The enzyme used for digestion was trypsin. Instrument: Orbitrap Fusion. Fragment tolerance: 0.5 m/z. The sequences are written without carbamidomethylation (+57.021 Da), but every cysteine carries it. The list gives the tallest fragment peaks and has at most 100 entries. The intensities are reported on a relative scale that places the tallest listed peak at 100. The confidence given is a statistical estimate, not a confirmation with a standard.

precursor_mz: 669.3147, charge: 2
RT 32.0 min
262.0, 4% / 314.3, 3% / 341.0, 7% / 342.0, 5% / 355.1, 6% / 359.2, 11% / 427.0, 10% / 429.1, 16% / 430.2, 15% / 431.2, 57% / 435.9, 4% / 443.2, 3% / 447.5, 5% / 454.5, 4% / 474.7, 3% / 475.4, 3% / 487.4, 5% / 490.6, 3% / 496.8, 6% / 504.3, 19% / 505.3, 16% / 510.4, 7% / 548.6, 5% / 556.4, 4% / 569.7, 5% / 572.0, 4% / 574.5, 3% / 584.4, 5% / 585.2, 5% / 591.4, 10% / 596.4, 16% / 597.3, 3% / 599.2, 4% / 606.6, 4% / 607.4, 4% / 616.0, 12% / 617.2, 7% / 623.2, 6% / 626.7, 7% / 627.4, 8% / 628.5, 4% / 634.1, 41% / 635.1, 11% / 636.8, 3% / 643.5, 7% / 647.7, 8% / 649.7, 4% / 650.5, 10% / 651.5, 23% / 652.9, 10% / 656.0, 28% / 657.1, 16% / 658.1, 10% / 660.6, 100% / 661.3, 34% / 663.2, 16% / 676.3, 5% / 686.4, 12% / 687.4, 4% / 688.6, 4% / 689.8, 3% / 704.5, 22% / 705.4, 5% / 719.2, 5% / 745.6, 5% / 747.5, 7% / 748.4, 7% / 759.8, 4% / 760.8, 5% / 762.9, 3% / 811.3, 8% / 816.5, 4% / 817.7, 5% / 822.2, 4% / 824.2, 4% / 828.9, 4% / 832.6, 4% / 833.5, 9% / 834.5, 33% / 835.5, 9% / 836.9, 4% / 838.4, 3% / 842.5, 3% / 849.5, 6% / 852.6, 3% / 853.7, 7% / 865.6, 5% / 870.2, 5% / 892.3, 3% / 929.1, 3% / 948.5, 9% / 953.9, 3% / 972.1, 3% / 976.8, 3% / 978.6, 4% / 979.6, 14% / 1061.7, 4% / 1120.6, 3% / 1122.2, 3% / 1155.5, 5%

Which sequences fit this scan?
FNEISIEDGNSL
Confidence: confident, 99%

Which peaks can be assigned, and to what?
504.3 b4; 591.4 b5; 634.1 y6; 635.1 y6 13C; 660.6 parent-H2O++; 686.4 b6-H2O; 704.5 b6; 705.4 b6 13C; 747.5 y7; 833.5 b7; 834.5 y8; 835.5 y8 13C; 948.5 b8

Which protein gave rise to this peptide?
ATP-binding cassette domain-containing protein (PTZ04_09440, A0ABT5UNF9), residues 254 to 265; it is shared, with other genes numbering 2.

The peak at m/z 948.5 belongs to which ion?
The peak at m/z 948.5 is b8: the first 8 residues (FNEISIED), charge 1+.